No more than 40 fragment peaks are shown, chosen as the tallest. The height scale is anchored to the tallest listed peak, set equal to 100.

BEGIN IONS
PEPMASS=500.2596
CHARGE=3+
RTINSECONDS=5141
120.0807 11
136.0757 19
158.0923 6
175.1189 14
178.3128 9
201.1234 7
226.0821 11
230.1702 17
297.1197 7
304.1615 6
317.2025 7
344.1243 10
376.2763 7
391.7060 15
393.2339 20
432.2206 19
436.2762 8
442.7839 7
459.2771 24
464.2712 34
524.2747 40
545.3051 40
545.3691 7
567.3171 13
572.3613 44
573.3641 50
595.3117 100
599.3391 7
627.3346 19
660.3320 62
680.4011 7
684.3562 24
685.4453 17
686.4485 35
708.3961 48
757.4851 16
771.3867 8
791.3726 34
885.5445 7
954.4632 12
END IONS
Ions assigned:
  175.1189 y1 +R
  304.1615 y2 +E
  432.2206 y3 +Q
  545.3051 y4 +L
  660.3320 y5 +D
  791.3726 y6 +M
  393.2339 b1 +[TMT6plex]-Y
  524.2747 b2 +M
  595.3117 b3 +A
  708.3961 b4 +L
  954.4632 b6 +MD
  158.0923 y1-NH3
  567.3171 a3
  680.4011 a4
  136.0757 Imm-Y
  230.1702 intact tag
Leading candidate: [TMT6plex]-YMALMDLQER [secure]
Precursor error: +3.1 ppm
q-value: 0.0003
Observed mass: 1497.757 Da
Order taken from the database: none

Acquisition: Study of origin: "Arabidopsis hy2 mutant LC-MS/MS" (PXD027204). Origin (species): Arabidopsis thaliana. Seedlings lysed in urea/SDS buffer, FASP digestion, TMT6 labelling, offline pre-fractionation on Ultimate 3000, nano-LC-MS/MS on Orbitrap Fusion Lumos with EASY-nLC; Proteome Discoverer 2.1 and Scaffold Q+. The peptides come from proteins digested with trypsin. Data were collected with HCD fragmentation on Orbitrap Fusion Lumos.